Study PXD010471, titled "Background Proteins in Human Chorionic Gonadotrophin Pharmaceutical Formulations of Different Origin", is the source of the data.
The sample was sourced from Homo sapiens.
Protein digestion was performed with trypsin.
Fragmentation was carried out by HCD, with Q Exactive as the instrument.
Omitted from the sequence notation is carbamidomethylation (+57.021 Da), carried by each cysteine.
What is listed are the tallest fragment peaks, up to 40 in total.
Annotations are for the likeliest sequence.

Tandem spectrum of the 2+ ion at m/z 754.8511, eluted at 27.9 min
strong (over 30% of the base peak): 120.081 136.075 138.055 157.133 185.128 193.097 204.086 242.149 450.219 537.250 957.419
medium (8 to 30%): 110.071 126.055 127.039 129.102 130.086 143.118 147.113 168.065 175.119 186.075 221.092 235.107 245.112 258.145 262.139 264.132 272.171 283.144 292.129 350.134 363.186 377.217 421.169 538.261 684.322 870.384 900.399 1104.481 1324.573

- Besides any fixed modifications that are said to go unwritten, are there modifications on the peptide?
  No reportable modification.

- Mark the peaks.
  147.113 y1 +K | 262.139 y2 +D | 363.186 y3 +T | 450.219 y4 +S | 537.250 y5 +S | 684.322 y6 +F | 870.384 y8 +DA | 957.419 y9 +S | 1104.481 y10 +F | 1324.573 y12 +GY | 185.128 b2 +LA | 242.149 b3 +G | 129.102 y1-H2O | 130.086 y1-NH3 | 245.112 y2-NH3 | 157.133 a2 | 193.097 int. GY-CO | 221.092 int. GY | 235.107 int. FS | 292.129 int. AGY | 350.134 int. FSD | 421.169 int. FSDA | 120.081 imm. F | 136.075 imm. Y

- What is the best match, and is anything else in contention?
  LAGYFSDAFSSTDK [firm]

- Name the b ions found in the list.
  b2 and b3.

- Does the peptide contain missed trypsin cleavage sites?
  None were missed.

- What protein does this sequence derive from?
  Tumor necrosis factor receptor superfamily member 11A (TNFRSF11A, Q9Y6Q6), residues 155 to 168.

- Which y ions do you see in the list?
  y1, y2, y3, y4, y5, y6, y8, y9, y10 and y12.